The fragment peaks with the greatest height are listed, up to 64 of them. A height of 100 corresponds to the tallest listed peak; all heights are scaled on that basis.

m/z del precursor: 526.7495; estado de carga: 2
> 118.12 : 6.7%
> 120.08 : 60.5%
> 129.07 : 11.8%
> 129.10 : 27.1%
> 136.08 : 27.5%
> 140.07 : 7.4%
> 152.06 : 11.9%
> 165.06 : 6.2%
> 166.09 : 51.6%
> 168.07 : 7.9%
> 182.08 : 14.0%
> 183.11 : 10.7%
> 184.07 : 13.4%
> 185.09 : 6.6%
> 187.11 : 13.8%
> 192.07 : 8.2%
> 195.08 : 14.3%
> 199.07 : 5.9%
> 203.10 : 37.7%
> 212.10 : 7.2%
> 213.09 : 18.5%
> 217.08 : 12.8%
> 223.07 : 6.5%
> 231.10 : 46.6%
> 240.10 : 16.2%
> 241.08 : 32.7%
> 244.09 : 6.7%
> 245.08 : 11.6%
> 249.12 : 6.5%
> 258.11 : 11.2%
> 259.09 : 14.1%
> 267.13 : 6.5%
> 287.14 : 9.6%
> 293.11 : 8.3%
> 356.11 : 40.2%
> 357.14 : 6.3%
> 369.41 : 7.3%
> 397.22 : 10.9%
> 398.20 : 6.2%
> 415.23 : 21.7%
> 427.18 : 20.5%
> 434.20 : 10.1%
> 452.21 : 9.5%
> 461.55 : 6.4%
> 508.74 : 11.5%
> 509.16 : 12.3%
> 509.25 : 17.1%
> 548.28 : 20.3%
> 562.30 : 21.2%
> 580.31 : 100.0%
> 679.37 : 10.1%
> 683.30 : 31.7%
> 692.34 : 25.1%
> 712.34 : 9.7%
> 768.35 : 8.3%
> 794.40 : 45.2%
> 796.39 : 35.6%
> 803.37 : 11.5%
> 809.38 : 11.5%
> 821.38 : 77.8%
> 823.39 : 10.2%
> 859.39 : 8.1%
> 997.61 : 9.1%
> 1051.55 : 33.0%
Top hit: EEDVKQGTF
Estimated probability: 0.99
Protein match: Guanylate-binding protein 2 (GBP2, P32456) | Position in protein: 417-425 | Species: Homo sapiens | Measured neutral mass: 1051.484 Da
Annotation:
> 118.12 : 6.7% "?"
> 120.08 : 60.5% "imm F"
> 129.07 : 11.8% "?"
> 129.10 : 27.1% "?"
> 136.08 : 27.5% "?"
> 140.07 : 7.4% "?"
> 152.06 : 11.9% "?"
> 165.06 : 6.2% "?"
> 166.09 : 51.6% "y1+"
> 168.07 : 7.9% "?"
> 182.08 : 14.0% "?"
> 183.11 : 10.7% "?"
> 184.07 : 13.4% "?"
> 185.09 : 6.6% "?"
> 187.11 : 13.8% "?"
> 192.07 : 8.2% "?"
> 195.08 : 14.3% "?"
> 199.07 : 5.9% "?"
> 203.10 : 37.7% "?"
> 212.10 : 7.2% "?"
> 213.09 : 18.5% "?"
> 217.08 : 12.8% "?"
> 223.07 : 6.5% "?"
> 231.10 : 46.6% "a2+"
> 240.10 : 16.2% "?"
> 241.08 : 32.7% "b2-H2O+"
> 244.09 : 6.7% "?"
> 245.08 : 11.6% "?"
> 249.12 : 6.5% "y2-H2O+"
> 258.11 : 11.2% "?"
> 259.09 : 14.1% "b2+"
> 267.13 : 6.5% "y2+"
> 287.14 : 9.6% "int. QGT"
> 293.11 : 8.3% "?"
> 356.11 : 40.2% "b3-H2O+"
> 357.14 : 6.3% "?"
> 369.41 : 7.3% "?"
> 397.22 : 10.9% "?"
> 398.20 : 6.2% "?"
> 415.23 : 21.7% "int. KQGT"
> 427.18 : 20.5% "?"
> 434.20 : 10.1% "y4-H2O+"
> 452.21 : 9.5% "y4+"
> 461.55 : 6.4% "?"
> 508.74 : 11.5% "?"
> 509.16 : 12.3% "?"
> 509.25 : 17.1% "?"
> 548.28 : 20.3% "?"
> 562.30 : 21.2% "y5-H2O+"
> 580.31 : 100.0% "y5+"
> 679.37 : 10.1% "y6+"
> 683.30 : 31.7% "?"
> 692.34 : 25.1% "?"
> 712.34 : 9.7% "?"
> 768.35 : 8.3% "b7-H2O+"
> 794.40 : 45.2% "y7+"
> 796.39 : 35.6% "?"
> 803.37 : 11.5% "?"
> 809.38 : 11.5% "?"
> 821.38 : 77.8% "?"
> 823.39 : 10.2% "?"
> 859.39 : 8.1% "?"
> 997.61 : 9.1% "?"
> 1051.55 : 33.0% "?"

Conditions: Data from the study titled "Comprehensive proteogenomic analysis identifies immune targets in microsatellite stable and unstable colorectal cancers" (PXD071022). Species of origin: Homo sapiens. Sample conditions: material: primary tumor tissue (large intestine); clinical group: colorectal adenocarcinoma; extract: HLA class I peptides (W6/32 immunoprecipitation). Digestion protocol: none (no protease). Spectra from Orbitrap Ascend.